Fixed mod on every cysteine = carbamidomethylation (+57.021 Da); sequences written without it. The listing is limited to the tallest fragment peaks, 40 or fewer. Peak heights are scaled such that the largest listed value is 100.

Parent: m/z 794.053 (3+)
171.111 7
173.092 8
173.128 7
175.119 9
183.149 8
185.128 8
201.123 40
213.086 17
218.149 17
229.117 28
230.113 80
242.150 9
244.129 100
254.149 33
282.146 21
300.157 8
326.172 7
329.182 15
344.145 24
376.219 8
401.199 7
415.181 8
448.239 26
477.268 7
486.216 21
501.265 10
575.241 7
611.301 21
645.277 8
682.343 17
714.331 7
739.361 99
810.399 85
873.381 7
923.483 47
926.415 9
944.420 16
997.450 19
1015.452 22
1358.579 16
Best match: ATVEEDLDAALDDVLAGAYTEAK
Confidence in the match: 99%
Calculated monoisotopic mass: 2379.1329 Da
Matched intensity: 64%
Bond coverage: 13 of 22
Source protein: Uncharacterized protein (PTTT1_LOCUS14128, A0A8J9S5Z6)
Location: 76-98
Stretches of unproven order: A1-T2, V3-E4, E5-D6, L7-D8, L11-V14, T20-E21, A22-K23
Fragment assignments: b2 at 173.09; internal-AL at 185.13; y2-NH3 at 201.12; y2 at 218.15; internal-VE at 229.12; internal-LAG at 242.15; b3-H2O at 254.15; internal-LDA at 300.16; y3-H2O at 329.18; internal-DLD at 344.15; b4 at 401.20; internal-DLDA at 415.18; y4 at 448.24; y5 at 611.30; b6 at 645.28; y6 at 682.34; y7 at 739.36; y8 at 810.40; b8 at 873.38; y9 at 923.48; b9-H2O at 926.42; b9 at 944.42; b10-H2O at 997.45; b10 at 1015.45

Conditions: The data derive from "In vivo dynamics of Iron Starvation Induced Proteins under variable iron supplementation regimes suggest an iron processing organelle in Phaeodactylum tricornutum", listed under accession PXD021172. This one is from Phaeodactylum tricornutum. Recorded for this sample: material: cells. Digest: trypsin. These spectra were measured on Q Exactive Plus.